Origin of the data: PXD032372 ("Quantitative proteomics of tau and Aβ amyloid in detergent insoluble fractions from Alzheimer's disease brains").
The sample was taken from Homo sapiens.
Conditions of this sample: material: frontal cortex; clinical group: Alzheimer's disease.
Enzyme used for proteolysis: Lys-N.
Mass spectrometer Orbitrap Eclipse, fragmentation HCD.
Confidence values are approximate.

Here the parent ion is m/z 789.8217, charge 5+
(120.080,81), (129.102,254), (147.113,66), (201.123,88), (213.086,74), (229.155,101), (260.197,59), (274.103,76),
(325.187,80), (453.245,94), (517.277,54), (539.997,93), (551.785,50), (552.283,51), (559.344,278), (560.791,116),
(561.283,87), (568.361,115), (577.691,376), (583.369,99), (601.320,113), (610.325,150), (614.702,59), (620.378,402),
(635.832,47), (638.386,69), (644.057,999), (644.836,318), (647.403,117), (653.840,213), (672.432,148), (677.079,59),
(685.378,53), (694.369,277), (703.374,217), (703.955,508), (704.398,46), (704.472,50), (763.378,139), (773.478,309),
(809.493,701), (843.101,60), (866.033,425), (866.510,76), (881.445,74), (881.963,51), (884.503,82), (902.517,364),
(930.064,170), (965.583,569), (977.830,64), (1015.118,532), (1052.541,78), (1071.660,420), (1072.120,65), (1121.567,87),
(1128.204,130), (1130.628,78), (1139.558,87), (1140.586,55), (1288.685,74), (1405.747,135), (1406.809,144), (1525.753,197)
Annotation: 129.10 is y1-H2O, 147.11 is y1, 260.20 is y2, 274.10 is internal-SAD, 517.28 is b9²⁺, 551.79 is b10-H2O²⁺, 552.28 is b10-NH3²⁺, 559.34 is y5, 560.79 is b10²⁺, 601.32 is b11-H2O²⁺, 610.33 is b11²⁺, 644.84 is b12-H2O²⁺, 653.84 is b12²⁺, 672.43 is y6, 694.37 is b13-H2O²⁺, 703.37 is b13²⁺, 773.48 is y7, 884.50 is y8-H2O, 902.52 is y8, 1130.63 is y10, 1288.69 is y12, 1405.75 is b13
Call: KALRTDYNASVSVPDSSGPERILSISADIETIGEILK (very likely)
Modifications: none
Theoretical neutral mass: 3944.0742 Da
Precursor mass error: -0.5 ppm
Explained intensity: 31%
Backbone bonds with an ion: 13 of 36
From protein: Heterogeneous nuclear ribonucleoprotein K (HNRNPK, P61978)
Location: 66-102
Taxon: Homo sapiens
Observed mass: 3944.072 Da